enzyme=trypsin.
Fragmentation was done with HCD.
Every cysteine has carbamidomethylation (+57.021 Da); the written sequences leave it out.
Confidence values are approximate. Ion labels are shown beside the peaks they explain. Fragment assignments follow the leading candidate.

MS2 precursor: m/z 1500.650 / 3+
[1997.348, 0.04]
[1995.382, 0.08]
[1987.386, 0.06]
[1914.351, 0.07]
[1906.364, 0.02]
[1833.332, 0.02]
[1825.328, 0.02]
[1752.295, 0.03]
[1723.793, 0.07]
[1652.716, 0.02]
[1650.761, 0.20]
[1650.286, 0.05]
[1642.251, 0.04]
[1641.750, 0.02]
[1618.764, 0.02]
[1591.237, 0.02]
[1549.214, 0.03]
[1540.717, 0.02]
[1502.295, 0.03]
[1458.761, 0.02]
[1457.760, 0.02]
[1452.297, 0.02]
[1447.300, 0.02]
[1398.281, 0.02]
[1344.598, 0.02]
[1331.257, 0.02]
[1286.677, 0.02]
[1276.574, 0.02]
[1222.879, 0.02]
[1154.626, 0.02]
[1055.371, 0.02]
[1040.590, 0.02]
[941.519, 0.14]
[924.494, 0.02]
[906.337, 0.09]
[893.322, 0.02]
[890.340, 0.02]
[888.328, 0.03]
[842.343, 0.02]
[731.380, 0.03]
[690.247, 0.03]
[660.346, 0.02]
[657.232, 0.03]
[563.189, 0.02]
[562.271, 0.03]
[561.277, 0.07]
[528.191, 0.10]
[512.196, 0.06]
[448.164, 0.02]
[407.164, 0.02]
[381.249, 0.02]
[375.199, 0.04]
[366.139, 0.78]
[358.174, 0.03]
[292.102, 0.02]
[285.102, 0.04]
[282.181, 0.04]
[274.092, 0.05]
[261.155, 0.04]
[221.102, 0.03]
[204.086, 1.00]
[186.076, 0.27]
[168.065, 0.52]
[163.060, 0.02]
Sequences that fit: unknown
Neutral mass: 4498.928 Da